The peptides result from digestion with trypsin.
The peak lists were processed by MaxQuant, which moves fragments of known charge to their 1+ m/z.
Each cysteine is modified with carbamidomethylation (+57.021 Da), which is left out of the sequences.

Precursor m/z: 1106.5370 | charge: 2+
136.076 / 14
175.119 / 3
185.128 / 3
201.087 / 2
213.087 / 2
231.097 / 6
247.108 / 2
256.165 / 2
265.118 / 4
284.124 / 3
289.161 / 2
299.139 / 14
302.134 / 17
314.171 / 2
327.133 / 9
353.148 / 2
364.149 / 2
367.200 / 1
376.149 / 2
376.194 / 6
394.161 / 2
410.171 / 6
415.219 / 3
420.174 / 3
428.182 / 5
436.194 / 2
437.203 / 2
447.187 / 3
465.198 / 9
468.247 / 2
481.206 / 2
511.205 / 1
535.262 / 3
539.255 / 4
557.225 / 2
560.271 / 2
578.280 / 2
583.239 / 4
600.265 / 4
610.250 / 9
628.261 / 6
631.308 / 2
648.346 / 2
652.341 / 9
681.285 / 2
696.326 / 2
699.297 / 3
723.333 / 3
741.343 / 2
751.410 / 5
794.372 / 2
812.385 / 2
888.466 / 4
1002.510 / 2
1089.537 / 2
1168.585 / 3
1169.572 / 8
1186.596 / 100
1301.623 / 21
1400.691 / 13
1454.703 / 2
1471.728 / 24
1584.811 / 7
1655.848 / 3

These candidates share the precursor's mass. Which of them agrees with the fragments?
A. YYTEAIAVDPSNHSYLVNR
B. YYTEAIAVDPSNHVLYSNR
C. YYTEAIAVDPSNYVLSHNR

B, i.e. YYTEAIAVDPSNHVLYSNR. Per candidate, the matched b and y ions number 18 for A, 21 for B and 17 for C.

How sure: firm
Peak identities:
imm. Y 136.08
y1 175.12
internal AI 185.13
internal EA 201.09
internal DP 213.09
internal TE 231.10
internal YT-H2O 247.11
internal AIA 256.17
internal YT 265.12
internal TEA-H2O 284.12
y2 289.16
a2 299.14
internal TEA 302.13
internal EAI 314.17
b2 327.13
internal YTE-H2O 376.15
y3 376.19
internal YTE 394.16
b3-H2O 410.17
internal TEAI 415.22
b3 428.18
internal PSNH 436.19
internal YTEA 465.20
internal PSNHV 535.26
y4 539.26
b4 557.23
a5 600.27
b5-H2O 610.25
b5 628.26
internal PSNHVL 648.35
y5 652.34
b6-H2O 723.33
b6 741.34
y6 751.41
b7-H2O 794.37
b7 812.39
y7 888.47
y8 1002.51
y9 1089.54
y10-H2O 1168.59
y10-NH3 1169.57
y10 1186.60
y11 1301.62
y12 1400.69
y13-NH3 1454.70
y13 1471.73
y14 1584.81
y15 1655.85